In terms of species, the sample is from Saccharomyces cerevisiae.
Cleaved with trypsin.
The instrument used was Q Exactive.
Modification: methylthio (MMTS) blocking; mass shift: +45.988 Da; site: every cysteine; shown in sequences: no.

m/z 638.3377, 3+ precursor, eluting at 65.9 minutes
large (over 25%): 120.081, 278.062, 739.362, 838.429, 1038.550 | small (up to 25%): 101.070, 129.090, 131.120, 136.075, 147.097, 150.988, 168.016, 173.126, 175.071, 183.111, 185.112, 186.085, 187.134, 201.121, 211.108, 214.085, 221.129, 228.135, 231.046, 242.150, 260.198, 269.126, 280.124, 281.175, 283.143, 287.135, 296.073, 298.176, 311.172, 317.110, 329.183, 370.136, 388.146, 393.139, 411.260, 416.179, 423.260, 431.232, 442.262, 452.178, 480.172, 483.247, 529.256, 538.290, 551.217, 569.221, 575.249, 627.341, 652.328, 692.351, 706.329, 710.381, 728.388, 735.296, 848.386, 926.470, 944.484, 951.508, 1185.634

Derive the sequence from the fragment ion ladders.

The uncharged mass of the precursor at m/z 638.3377 (3+) is 1911.991 Da.

y ions: C-terminus first, starting mass water plus a proton (19.018):
y2 260.198: +241.180 = a gap that may be K + L/I (this step gives no order)
y3 423.260: +163.062 = Y
y4 538.290: +115.030 = D
y5 652.328: +114.038 = N
y6 739.362: +87.034 = S
y7 838.429: +99.067 = V
y8 951.508: +113.079 = L/I
y9 1038.550: +87.042 = S
y10 1185.634: +147.084 = F
From: last y ion; to: whole peptide (MH+); difference: 727.36 = residues left unassigned

b ladder, starting at 1.007 for a proton, read from the N-terminus:
b2 228.135: +227.128 = a gap that may be A + R, or L/I + N, or Q + V (this step gives no order)
b3 329.183: +101.048 = T
b4 442.262: +113.079 = L/I
b6 627.341: +185.079 = a gap that may be A + N, or G + Q (this step gives no order)
b7 728.388: +101.047 = T

Partial sequence: [227.128 Da]TL[185.079 Da]TFSLVSNDY[241.180 Da]. Mass does not tell L from I, so L stands for either.

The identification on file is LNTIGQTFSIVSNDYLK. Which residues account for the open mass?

LN weighs 227.127, for the gap of 227.128.
GQ weighs 185.080, for the gap of 185.079.
LK weighs 241.179, for the gap of 241.180.
Peptide mass: 1911.994 Da (calculated).

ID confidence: high
Assignments:
imm. Q: 101.070
imm. F: 120.081
imm. Y: 136.075
internal-GQ: 186.085
b2-NH3: 211.108
b2: 228.135
y2: 260.198
internal-GQT-H2O: 269.126
internal-GQT: 287.135
b3-H2O: 311.172
internal-SND: 317.110
b3: 329.183
internal-NDY: 393.139
internal-VSND: 416.179
y3: 423.260
b4: 442.262
internal-SNDY: 480.172
y4: 538.290
b6: 627.341
y5: 652.328
b7-H2O: 710.381
b7: 728.388
y6: 739.362
y7: 838.429
b9-H2O: 944.484
y8: 951.508
y9: 1038.550
y10: 1185.634